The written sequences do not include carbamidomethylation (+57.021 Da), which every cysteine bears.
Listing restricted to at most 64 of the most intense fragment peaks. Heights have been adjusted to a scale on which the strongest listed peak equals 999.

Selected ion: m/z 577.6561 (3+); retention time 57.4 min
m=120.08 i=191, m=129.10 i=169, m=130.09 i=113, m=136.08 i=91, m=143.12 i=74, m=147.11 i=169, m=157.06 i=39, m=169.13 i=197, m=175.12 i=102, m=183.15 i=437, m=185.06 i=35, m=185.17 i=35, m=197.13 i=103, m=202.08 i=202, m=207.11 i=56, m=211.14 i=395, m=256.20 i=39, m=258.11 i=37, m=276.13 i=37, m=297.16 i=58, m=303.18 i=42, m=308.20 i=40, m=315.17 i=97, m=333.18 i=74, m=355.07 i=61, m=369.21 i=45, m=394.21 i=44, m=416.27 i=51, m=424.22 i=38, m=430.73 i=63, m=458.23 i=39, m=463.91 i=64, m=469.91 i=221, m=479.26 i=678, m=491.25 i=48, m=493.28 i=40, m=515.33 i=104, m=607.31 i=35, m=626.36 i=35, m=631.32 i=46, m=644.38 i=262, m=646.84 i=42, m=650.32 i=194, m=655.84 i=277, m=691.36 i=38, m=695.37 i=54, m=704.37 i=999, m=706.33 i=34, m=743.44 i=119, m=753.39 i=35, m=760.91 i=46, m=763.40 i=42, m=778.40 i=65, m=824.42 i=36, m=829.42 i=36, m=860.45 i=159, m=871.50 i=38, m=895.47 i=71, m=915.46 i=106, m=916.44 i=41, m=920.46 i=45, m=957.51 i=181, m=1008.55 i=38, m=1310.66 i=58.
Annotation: {"y1": 147.11, "y3": 333.18, "y5": 491.25, "y7": 691.36, "y8": 778.40, "y9": 915.46, "y9²⁺": 458.23, "y12²⁺": 607.31, "y13": 1310.66, "y13²⁺": 655.84, "y14²⁺": 704.37, "y14³⁺": 469.91, "y15²⁺": 760.91, "b2": 211.14, "y1-H2O": 129.10, "y1-NH3": 130.09, "y3-H2O": 315.17, "y13-H2O²⁺": 646.84, "y14-H2O²⁺": 695.37, "a2": 183.15, "int. AGE": 258.11, "int. PAQ": 297.16, "int. PLP": 308.20, "int. PPAQ": 394.21, "int. PPAQV": 493.28}
Candidate: LPLPPAQVHSSLSAGEK (highly likely, 90%)
PTMs: none | Molecular formula: C77H127N21O24 | Calculated monoisotopic mass: 1729.9363 Da | Mass error: +5.9 ppm | Matched intensity: 50% | Bond coverage: 10 of 16 | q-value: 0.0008 | Precursor neutral mass: 1729.946 Da

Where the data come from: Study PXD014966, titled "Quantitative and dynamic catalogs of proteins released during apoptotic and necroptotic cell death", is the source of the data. The material is from Homo sapiens. Conditions of this sample: time: 3 h; method: label-free. The digestion used trypsin. Which fragmentation method? HCD.